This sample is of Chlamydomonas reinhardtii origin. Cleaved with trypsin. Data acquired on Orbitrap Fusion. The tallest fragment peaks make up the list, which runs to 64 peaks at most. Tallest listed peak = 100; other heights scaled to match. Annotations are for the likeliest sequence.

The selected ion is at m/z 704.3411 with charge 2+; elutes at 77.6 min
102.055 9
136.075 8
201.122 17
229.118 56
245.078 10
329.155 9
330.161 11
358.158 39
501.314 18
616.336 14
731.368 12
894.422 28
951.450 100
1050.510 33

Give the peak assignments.
y(5) 501.31; y(6) 616.34; y(7) 731.37; y(8) 894.42; y(9) 951.45; y(10) 1050.51; b(2) 229.12; b(3) 358.16; a(2) 201.12; a(3) 330.16; int. DE 245.08; immonium E 102.06; immonium Y 136.08

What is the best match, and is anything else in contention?
1. LDEVGYDDIGGVR - very high

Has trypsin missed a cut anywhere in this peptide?
The peptide contains none.

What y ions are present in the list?
y5, y6, y7, y8, y9 and y10.